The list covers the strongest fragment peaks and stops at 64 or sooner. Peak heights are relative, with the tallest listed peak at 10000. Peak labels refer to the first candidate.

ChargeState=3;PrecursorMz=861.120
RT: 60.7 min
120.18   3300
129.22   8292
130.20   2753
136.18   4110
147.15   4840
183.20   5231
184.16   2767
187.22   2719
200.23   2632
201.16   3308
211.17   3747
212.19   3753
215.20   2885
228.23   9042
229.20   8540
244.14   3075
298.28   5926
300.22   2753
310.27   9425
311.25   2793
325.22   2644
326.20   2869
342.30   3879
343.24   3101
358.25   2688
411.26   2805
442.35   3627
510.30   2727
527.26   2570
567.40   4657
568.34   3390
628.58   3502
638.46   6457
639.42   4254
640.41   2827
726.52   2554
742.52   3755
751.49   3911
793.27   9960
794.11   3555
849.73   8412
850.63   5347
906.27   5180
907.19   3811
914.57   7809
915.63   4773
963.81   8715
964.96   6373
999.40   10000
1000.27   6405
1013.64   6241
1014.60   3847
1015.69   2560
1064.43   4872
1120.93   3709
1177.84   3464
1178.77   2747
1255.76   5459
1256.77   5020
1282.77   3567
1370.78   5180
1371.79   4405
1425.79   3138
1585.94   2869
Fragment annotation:
- 129.22: y1-H2O
- 136.18: Imm-Y
- 147.15: y1
- 200.23: a2
- 211.17: b2-NH3
- 228.23: b2
- 310.27: y2
- 325.22: b3-NH3
- 342.30: b3
- 510.30: y4
- 567.40: y5
- 628.58: y12++
- 638.46: y6
- 742.52: y14++
- 751.49: y7
- 793.27: y15++
- 849.73: y16++
- 906.27: y17++
- 914.57: y8
- 915.63: y8 isotope
- 963.81: y18++
- 999.40: y19++
- 1013.64: y9
- 1014.60: y9 isotope
- 1120.93: y21++
- 1177.84: y22++
- 1255.76: y12
- 1256.77: y12 isotope
- 1370.78: y13
- 1371.79: y13 isotope
Top candidate: INNNEADLITLDGGKVYIAGTVYK [secure]
Monoisotopic mass: 2580.3435 Da; Share of listed intensity explained: 57%; Neutral mass: 2580.338 Da

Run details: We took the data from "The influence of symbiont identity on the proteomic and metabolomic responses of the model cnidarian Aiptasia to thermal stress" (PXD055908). Organism: Exaiptasia diaphana. Experimental condition: material: host tissue fraction (symbionts removed). Peptides were produced with trypsin as the protease. Instrument: Orbitrap Fusion Lumos (fragmentation by HCD). Expect fragment mass errors of up to 0.5 m/z.